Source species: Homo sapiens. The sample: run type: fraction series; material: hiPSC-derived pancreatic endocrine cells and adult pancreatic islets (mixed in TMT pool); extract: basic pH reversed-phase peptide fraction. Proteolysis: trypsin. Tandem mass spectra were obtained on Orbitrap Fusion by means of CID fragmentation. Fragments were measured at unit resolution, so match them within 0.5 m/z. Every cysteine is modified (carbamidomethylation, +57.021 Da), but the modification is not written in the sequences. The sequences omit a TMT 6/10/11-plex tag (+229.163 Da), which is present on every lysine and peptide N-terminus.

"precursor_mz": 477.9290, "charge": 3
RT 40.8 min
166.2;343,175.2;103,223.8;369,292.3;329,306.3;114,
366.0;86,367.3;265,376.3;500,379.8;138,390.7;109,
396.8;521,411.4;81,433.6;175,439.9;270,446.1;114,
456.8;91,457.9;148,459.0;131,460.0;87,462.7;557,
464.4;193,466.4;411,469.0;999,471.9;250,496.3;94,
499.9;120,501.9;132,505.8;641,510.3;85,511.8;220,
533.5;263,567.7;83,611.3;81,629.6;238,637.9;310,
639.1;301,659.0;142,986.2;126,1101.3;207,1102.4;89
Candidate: HPFFLDDRR
Posterior probability: 99%
Precursor mass error: +2.1 ppm
Intensity explained: 26%
Bond coverage: 7 of 8
Assigned peaks: 166.2 = y2++, 175.2 = y1, 223.8 = y3++, 306.3 = b3++, 367.3 = b1, 379.8 = b4++, 411.4 = y6++, 464.4 = b2, 471.9 = prec-H2O+++, 533.5 = y8++, 611.3 = b3, 629.6 = b8++